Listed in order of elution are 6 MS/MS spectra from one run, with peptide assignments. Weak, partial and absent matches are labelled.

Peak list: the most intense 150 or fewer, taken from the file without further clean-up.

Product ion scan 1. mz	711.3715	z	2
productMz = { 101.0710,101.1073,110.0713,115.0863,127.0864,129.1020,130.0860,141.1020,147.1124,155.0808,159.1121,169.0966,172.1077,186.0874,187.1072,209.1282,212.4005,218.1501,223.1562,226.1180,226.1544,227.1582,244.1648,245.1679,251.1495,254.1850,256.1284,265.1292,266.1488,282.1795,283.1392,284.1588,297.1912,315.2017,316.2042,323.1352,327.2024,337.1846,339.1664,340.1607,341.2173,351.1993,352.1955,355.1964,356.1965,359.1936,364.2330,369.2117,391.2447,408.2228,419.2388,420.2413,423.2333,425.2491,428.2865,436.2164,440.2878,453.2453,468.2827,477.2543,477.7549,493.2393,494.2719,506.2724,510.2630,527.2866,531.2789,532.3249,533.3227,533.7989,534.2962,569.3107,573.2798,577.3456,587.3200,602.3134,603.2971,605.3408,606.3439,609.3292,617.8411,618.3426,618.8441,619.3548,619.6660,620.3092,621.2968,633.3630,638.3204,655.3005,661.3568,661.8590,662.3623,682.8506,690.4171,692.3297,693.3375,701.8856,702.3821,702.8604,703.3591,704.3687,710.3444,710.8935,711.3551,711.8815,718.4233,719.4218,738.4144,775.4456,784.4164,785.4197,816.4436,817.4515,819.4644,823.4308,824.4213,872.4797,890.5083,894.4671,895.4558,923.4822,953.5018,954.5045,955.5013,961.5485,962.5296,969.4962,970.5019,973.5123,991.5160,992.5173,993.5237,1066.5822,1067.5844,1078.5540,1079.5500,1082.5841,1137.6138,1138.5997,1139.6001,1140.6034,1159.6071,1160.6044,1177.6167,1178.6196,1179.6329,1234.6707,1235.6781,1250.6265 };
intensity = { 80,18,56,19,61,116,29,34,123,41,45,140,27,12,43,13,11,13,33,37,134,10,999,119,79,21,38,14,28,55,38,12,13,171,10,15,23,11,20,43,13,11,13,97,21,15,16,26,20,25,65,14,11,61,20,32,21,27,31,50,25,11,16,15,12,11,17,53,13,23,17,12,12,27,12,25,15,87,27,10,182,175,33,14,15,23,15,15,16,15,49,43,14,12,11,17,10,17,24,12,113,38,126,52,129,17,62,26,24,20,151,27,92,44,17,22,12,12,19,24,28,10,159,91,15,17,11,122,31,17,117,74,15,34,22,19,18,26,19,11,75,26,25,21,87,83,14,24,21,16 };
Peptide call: GPQGLGQPSGS(fo)LPAK
Probability correct: 0.45
Other candidates: GPQGLGQPS(fo)GSLPAK 0.45
These differ only in where the modification sits.
Interpreted peaks for the first candidate: [(101.0710, "Imm-Q"), (101.1073, "Imm-K"), (127.0864, "a2"), (129.1020, "y1-H2O"), (130.0860, "y1-NH3"), (147.1124, "y1"), (155.0808, "b2"), (218.1501, "y2"), (265.1292, "b3-H2O"), (282.1795, "int LPA"), (283.1392, "b3"), (297.1912, "y3-H2O"), (315.2017, "y3"), (316.2042, "y3 13C"), (323.1352, "b4-NH3"), (340.1607, "b4"), (356.1965, "int QGLG"), (425.2491, "a5"), (428.2865, "y4"), (436.2164, "b5-NH3"), (453.2453, "b5"), (493.2393, "b6-NH3"), (510.2630, "b6"), (620.3092, "b7-H2O"), (621.2968, "b7-NH3"), (638.3204, "b7"), (702.8604, "p-NH3^2"), (784.4164, "y8"), (785.4197, "y8 13C"), (894.4671, "y9-H2O"), (895.4558, "y9-NH3"), (969.4962, "y10"), (970.5019, "y10 13C"), (1082.5841, "y11"), (1139.6001, "y12"), (1140.6034, "y12 13C"), (1250.6265, "y13-NH3")]

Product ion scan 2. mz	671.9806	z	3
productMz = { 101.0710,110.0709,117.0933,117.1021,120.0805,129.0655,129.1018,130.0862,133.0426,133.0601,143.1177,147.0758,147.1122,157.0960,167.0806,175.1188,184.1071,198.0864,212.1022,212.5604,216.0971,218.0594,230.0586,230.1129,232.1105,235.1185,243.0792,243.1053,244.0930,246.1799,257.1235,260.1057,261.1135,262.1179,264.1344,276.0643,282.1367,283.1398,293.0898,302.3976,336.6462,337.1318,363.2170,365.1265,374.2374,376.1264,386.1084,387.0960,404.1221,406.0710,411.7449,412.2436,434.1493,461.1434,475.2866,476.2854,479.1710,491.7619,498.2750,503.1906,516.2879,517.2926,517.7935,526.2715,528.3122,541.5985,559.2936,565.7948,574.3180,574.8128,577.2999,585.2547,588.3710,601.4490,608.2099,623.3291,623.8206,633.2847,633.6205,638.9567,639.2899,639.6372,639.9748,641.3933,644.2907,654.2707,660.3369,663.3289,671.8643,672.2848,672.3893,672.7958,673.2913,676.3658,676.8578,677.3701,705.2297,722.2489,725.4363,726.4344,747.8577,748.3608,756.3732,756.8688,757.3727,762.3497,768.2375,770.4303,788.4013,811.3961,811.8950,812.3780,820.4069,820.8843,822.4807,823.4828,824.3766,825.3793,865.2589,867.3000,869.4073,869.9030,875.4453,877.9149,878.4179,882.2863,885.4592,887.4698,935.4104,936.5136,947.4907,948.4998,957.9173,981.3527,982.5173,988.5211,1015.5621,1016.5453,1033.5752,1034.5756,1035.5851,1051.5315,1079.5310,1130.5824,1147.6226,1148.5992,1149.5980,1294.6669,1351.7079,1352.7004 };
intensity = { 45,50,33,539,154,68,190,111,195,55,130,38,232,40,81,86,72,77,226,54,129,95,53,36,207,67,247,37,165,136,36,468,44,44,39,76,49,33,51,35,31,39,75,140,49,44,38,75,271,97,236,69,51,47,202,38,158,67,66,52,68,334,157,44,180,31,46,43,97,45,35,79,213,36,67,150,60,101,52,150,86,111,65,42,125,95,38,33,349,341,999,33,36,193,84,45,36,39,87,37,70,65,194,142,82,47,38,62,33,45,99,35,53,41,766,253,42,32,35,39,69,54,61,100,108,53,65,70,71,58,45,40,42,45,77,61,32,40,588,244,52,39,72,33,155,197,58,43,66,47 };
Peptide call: VC(cam)N(deam)QC(cam)GFNPNPHLTQVK
Probability correct: 0.65
Other candidates: VC(cam)NQ(deam)C(cam)GFNPNPHLTQVK 0.35
These differ only in where the modification sits.
Interpreted peaks for the first candidate: [(101.0710, "Imm-Q"), (110.0709, "Imm-H"), (120.0805, "Imm-F"), (129.1018, "y1-H2O"), (130.0862, "y1-NH3"), (133.0426, "Imm-C(cam)"), (147.1122, "y1"), (184.1071, "int NP-CO"), (212.1022, "int NP"), (216.0971, "int N(deam)Q-CO"), (218.0594, "int C(cam)G"), (230.1129, "int TQ"), (232.1105, "a2"), (235.1185, "int PH"), (244.0930, "int N(deam)Q"), (246.1799, "y2"), (260.1057, "b2"), (261.1135, "b2 13C"), (262.1179, "int FN"), (276.0643, "int C(cam)N(deam)"), (363.2170, "y6^2"), (365.1265, "int C(cam)GF"), (374.2374, "y3"), (404.1221, "int C(cam)N(deam)Q"), (411.7449, "y7^2"), (412.2436, "y7^2 13C"), (461.1434, "int N(deam)QC(cam)G"), (475.2866, "y4"), (476.2854, "y4 13C"), (479.1710, "int C(cam)GFN"), (503.1906, "b4"), (517.2926, "y9^2"), (517.7935, "y9^2 13C"), (559.2936, "int PNPHL"), (565.7948, "y10-NH3^2"), (574.3180, "y10^2"), (574.8128, "y10^2 13C"), (577.2999, "int PHLTQ"), (588.3710, "y5"), (638.9567, "y16^3"), (639.2899, "y16^3 13C"), (660.3369, "int PNPHLT"), (676.3658, "y12^2"), (676.8578, "y12^2 13C"), (677.3701, "y12^2 13C2"), (725.4363, "y6"), (726.4344, "y6 13C"), (747.8577, "y13-NH3^2"), (748.3608, "y13-NH3^2 13C"), (756.3732, "y13^2"), (756.8688, "y13^2 13C"), (757.3727, "y13^2 13C2"), (811.3961, "y14-H2O^2"), (811.8950, "y14-NH3^2"), (820.4069, "y14^2"), (822.4807, "y7"), (823.4828, "y7 13C"), (867.3000, "b7"), (869.4073, "y15-NH3^2"), (869.9030, "y15-NH3^2 13C"), (877.9149, "y15^2"), (878.4179, "y15^2 13C"), (936.5136, "y8"), (981.3527, "b8"), (1015.5621, "y9-H2O"), (1016.5453, "y9-NH3"), (1033.5752, "y9"), (1034.5756, "y9 13C"), (1035.5851, "y9 13C2"), (1130.5824, "y10-NH3"), (1147.6226, "y10"), (1351.7079, "y12"), (1352.7004, "y12 13C")]

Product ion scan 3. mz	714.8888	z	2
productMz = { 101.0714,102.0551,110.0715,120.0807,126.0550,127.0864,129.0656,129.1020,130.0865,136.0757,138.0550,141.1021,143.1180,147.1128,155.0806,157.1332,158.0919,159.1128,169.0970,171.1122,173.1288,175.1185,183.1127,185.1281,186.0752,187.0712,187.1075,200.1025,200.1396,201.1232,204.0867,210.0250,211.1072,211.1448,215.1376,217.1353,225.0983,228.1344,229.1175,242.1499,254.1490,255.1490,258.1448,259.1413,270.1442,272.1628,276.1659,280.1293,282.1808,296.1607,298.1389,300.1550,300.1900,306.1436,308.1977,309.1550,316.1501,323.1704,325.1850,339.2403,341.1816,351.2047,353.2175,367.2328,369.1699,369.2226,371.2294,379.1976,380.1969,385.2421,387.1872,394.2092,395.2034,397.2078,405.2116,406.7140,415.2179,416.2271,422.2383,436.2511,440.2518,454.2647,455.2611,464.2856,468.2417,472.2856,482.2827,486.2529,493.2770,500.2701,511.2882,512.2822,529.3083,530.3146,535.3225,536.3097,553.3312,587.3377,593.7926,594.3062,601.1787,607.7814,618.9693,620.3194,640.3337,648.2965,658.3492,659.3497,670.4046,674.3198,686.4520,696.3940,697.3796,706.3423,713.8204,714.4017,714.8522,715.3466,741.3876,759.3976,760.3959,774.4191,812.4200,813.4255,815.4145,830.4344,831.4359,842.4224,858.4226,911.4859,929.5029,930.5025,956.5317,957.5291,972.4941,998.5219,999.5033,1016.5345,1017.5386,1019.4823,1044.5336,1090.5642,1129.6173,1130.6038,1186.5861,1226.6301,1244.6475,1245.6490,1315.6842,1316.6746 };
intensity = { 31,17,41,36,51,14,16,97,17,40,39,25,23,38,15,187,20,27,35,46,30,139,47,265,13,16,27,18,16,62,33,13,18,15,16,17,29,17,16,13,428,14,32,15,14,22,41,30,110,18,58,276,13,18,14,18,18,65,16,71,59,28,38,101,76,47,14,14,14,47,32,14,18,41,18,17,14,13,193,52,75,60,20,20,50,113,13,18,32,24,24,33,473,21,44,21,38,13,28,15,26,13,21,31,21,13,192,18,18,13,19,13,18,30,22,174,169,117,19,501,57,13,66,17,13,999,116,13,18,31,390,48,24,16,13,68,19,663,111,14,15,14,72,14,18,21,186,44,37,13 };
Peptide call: LAS(fo)ISVATEGPVTR
Probability correct: 0.90
Theoretical neutral mass: 1427.7620 Da
Interpreted peaks: [(102.0551, "Imm-E"), (127.0864, "int GP-CO"), (143.1180, "int VA-CO"), (155.0806, "int GP"), (157.1332, "a2"), (158.0919, "y1-NH3"), (159.1128, "int SV-CO"), (169.0970, "int SV-H2O"), (171.1122, "int VA"), (173.1288, "int IS-CO"), (175.1185, "y1"), (183.1127, "int IS-H2O"), (185.1281, "b2"), (187.0712, "int AS(fo)"), (187.1075, "int SV"), (201.1232, "int IS"), (211.1072, "int S(fo)I-H2O"), (229.1175, "int S(fo)I"), (254.1490, "int GPV"), (255.1490, "int GPV 13C"), (258.1448, "int SVA"), (259.1413, "y2-NH3"), (272.1628, "a3"), (276.1659, "y2"), (282.1808, "int ISV-H2O"), (298.1389, "int S(fo)IS-H2O"), (300.1550, "b3"), (300.1900, "int ISV"), (316.1501, "int S(fo)IS"), (371.2294, "int ISVA"), (387.1872, "int AS(fo)IS"), (406.7140, "y8-H2O^2"), (415.2179, "int S(fo)ISV"), (455.2611, "y4-NH3"), (472.2856, "y4"), (500.2701, "b5"), (512.2822, "y5-NH3"), (529.3083, "y5"), (530.3146, "y5 13C"), (640.3337, "y6-H2O"), (658.3492, "y6"), (659.3497, "y6 13C"), (741.3876, "y7-H2O"), (759.3976, "y7"), (760.3959, "y7 13C"), (812.4200, "y8-H2O"), (813.4255, "y8-H2O 13C"), (830.4344, "y8"), (831.4359, "y8 13C"), (911.4859, "y9-H2O"), (929.5029, "y9"), (930.5025, "y9 13C"), (998.5219, "y10-H2O"), (999.5033, "y10-NH3"), (1016.5345, "y10"), (1017.5386, "y10 13C"), (1129.6173, "y11"), (1130.6038, "y11 13C"), (1226.6301, "y12-H2O"), (1244.6475, "y12"), (1245.6490, "y12 13C"), (1315.6842, "y13"), (1316.6746, "y13 13C")]

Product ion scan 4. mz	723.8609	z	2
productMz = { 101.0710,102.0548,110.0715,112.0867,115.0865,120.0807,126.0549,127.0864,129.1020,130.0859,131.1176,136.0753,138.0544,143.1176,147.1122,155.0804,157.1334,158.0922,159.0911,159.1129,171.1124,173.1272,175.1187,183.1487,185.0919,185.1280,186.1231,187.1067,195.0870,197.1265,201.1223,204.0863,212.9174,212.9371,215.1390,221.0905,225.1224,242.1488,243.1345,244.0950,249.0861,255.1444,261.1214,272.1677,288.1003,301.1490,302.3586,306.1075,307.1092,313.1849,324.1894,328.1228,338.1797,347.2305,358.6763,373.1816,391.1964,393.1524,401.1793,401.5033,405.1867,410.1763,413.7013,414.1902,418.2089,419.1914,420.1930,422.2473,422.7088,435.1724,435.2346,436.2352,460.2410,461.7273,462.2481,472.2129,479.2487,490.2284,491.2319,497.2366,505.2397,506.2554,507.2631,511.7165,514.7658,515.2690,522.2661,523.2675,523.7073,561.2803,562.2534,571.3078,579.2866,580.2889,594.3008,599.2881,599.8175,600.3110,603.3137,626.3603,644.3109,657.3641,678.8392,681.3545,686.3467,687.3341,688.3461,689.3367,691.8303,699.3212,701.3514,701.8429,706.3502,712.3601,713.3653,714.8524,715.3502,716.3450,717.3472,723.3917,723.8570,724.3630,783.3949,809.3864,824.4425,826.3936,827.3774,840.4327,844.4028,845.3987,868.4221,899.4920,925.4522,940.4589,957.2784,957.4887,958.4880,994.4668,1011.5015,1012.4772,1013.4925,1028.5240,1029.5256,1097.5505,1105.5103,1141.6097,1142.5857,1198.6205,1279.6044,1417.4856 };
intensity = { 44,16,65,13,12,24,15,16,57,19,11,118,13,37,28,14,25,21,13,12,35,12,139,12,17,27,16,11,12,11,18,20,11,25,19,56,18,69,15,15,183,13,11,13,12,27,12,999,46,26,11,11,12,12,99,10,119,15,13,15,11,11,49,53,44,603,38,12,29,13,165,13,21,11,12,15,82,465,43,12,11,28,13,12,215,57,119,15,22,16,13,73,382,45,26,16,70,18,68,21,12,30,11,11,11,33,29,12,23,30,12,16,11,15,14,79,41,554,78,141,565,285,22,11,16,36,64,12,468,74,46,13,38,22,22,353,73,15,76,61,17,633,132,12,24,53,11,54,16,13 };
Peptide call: (fo)-GYGIALQHGSPYR
Probability correct: 0.90
Theoretical neutral mass: 1445.7052 Da
Interpreted peaks: [(101.0710, "Imm-Q"), (110.0715, "Imm-H"), (112.0867, "Imm-R-NH3"), (136.0753, "Imm-Y"), (143.1176, "int GI-CO"), (157.1334, "int IA-CO"), (158.0922, "y1-NH3"), (171.1124, "int GI"), (175.1187, "y1"), (185.0919, "int SP"), (185.1280, "int IA"), (195.0870, "int HG"), (221.0905, "a2"), (242.1488, "int LQ"), (249.0861, "b2"), (261.1214, "int PY"), (288.1003, "b3-H2O"), (306.1075, "b3"), (307.1092, "b3 13C"), (313.1849, "int ALQ"), (338.1797, "y2"), (358.6763, "y6^2"), (391.1964, "a4"), (401.1793, "b4-H2O"), (410.1763, "int QHGS"), (413.7013, "y7-H2O^2"), (414.1902, "y7-NH3^2"), (418.2089, "y3-NH3"), (419.1914, "b4"), (420.1930, "b4 13C"), (422.7088, "y7^2"), (435.2346, "y3"), (436.2352, "int LQHG"), (472.2129, "b5-H2O"), (479.2487, "y8^2"), (490.2284, "b5"), (491.2319, "b5 13C"), (505.2397, "y4-NH3"), (506.2554, "y9-NH3^2"), (514.7658, "y9^2"), (515.2690, "y9^2 13C"), (522.2661, "y4"), (523.2675, "y4 13C"), (561.2803, "y5-H2O"), (571.3078, "y10^2"), (579.2866, "y5"), (580.2889, "y5 13C"), (599.8175, "y11^2"), (600.3110, "y11^2 13C"), (603.3137, "b6"), (681.3545, "y12^2"), (699.3212, "y6-NH3"), (714.8524, "p-H2O^2"), (715.3502, "p-H2O^2 13C"), (716.3450, "y6"), (717.3472, "y6 13C"), (723.8570, "p^2"), (724.3630, "p^2 13C"), (826.3936, "y7-H2O"), (827.3774, "y7-NH3"), (840.4327, "a8"), (844.4028, "y7"), (845.3987, "y7 13C"), (868.4221, "b8"), (925.4522, "b9"), (940.4589, "y8-NH3"), (957.4887, "y8"), (958.4880, "y8 13C"), (994.4668, "b10-H2O"), (1011.5015, "y9-NH3"), (1012.4772, "b10"), (1013.4925, "b10 13C"), (1028.5240, "y9"), (1029.5256, "y9 13C"), (1141.6097, "y10"), (1198.6205, "y11")]

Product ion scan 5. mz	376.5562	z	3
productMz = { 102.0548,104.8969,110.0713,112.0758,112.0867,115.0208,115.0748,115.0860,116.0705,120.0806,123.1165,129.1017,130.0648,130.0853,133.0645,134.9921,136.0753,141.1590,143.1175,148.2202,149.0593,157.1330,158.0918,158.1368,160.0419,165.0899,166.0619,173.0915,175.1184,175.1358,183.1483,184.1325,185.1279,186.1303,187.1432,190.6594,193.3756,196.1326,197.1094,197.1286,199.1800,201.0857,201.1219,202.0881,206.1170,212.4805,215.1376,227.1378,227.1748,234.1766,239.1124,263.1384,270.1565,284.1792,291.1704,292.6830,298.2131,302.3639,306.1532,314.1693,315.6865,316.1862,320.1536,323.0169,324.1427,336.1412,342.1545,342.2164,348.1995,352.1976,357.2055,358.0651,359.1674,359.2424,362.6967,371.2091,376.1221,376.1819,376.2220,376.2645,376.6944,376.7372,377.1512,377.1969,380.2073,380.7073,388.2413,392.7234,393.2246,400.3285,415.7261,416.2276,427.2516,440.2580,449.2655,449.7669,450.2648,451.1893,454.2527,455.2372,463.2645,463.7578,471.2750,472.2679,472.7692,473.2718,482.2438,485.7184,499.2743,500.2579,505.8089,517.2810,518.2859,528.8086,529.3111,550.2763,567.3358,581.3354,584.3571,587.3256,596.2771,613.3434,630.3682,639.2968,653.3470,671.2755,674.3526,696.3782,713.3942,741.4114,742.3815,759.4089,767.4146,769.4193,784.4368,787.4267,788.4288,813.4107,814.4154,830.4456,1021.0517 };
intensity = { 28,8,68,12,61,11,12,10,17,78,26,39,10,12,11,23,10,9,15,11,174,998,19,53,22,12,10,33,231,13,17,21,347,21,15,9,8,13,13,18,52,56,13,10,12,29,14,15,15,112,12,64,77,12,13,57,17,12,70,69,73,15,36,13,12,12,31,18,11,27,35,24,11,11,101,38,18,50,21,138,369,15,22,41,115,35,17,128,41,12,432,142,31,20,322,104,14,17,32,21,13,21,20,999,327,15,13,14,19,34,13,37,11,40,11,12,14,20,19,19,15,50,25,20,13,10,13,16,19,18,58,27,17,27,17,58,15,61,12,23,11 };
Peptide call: AILAELT(fo)GRR
Probability correct: 0.90
Theoretical neutral mass: 1126.6459 Da
Interpreted peaks: [(102.0548, "Imm-E"), (112.0867, "Imm-R-NH3"), (157.1330, "a2"), (158.0918, "y1-NH3"), (158.1368, "a2 13C"), (173.0915, "int AE-CO"), (175.1184, "y1"), (185.1279, "b2"), (186.1303, "b2 13C"), (199.1800, "int IL-CO"), (201.0857, "int AE"), (202.0881, "int AE 13C"), (227.1748, "int IL"), (298.2131, "b3"), (314.1693, "int LAE"), (315.6865, "y5^2"), (316.1862, "y5^2 13C"), (380.2073, "y6^2"), (380.7073, "y6^2 13C"), (388.2413, "y3"), (415.7261, "y7^2"), (416.2276, "y7^2 13C"), (427.2516, "int ILAE"), (463.2645, "y8-H2O^2"), (463.7578, "y8-NH3^2"), (472.2679, "y8^2"), (472.7692, "y8^2 13C"), (473.2718, "y8^2 13C2"), (499.2743, "y4-H2O"), (500.2579, "y4-NH3"), (517.2810, "y4"), (518.2859, "y4 13C"), (528.8086, "y9^2"), (529.3111, "y9^2 13C"), (613.3434, "y5-NH3"), (630.3682, "y5"), (742.3815, "y6-NH3"), (759.4089, "y6"), (830.4456, "y7")]

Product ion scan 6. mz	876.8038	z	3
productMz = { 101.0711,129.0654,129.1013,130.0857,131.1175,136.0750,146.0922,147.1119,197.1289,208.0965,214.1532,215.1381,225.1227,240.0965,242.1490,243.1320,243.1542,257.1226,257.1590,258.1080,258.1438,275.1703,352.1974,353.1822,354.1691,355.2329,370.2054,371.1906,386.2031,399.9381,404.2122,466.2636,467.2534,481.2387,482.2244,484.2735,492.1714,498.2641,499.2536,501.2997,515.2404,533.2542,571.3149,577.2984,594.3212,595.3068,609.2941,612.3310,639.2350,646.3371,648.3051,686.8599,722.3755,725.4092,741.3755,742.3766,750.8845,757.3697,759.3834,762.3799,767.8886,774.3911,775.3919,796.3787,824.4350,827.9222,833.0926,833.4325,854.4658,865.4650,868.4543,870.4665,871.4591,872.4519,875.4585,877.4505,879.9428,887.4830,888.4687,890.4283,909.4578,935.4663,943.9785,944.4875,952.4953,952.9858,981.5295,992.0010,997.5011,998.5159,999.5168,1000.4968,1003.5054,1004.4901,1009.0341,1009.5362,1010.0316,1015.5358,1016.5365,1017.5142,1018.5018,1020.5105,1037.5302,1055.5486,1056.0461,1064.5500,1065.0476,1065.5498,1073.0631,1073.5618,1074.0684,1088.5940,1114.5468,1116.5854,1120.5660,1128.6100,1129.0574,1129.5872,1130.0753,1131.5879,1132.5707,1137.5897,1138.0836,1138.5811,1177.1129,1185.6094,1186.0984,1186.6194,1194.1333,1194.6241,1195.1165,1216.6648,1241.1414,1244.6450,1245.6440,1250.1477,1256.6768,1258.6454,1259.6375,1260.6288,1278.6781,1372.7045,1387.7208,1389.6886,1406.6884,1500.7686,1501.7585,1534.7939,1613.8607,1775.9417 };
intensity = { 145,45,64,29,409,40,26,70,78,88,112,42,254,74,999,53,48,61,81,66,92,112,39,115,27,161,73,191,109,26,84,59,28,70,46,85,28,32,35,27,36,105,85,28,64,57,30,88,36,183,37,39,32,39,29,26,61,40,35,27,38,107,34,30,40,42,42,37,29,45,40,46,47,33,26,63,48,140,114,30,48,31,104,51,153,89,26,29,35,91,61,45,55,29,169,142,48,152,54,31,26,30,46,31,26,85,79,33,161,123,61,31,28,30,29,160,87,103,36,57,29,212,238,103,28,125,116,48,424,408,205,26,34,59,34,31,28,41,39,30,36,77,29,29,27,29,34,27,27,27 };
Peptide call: no reliable match

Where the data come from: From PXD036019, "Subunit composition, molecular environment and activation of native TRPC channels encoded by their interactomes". The study's record names Mus musculus and Rattus norvegicus. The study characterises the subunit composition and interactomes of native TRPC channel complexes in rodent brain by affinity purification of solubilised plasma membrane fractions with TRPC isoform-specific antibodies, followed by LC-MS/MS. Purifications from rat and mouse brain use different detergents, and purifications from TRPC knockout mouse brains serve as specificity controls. Conditions of this sample: material: brain plasma membrane-enriched fraction; genotype: TRPC1 knockout; treatment: affinity purification with anti-TRPC1 antibodies (1A+1B); extract: solubilised in ComplexioLyte CL-91. Enzyme used for proteolysis: trypsin.